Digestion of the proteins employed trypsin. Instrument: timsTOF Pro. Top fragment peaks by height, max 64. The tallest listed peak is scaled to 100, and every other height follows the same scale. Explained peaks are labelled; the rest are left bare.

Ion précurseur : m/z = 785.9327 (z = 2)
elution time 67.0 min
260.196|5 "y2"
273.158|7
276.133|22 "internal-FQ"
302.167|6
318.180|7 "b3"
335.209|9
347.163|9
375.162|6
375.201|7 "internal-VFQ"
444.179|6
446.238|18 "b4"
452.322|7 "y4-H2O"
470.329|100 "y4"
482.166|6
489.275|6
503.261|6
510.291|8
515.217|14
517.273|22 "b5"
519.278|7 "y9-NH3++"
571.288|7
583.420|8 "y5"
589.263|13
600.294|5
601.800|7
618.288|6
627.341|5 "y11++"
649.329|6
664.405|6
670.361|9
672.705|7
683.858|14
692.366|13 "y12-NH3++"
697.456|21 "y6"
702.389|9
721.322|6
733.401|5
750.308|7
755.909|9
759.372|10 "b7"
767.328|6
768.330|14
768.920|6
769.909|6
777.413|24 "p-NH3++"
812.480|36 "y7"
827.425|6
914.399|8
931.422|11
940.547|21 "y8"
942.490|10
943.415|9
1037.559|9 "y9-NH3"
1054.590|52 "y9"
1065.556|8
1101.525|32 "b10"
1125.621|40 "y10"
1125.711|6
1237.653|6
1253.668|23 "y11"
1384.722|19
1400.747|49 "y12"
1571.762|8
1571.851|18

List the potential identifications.
* AVFQANQDNLPILK (confidence 0.99)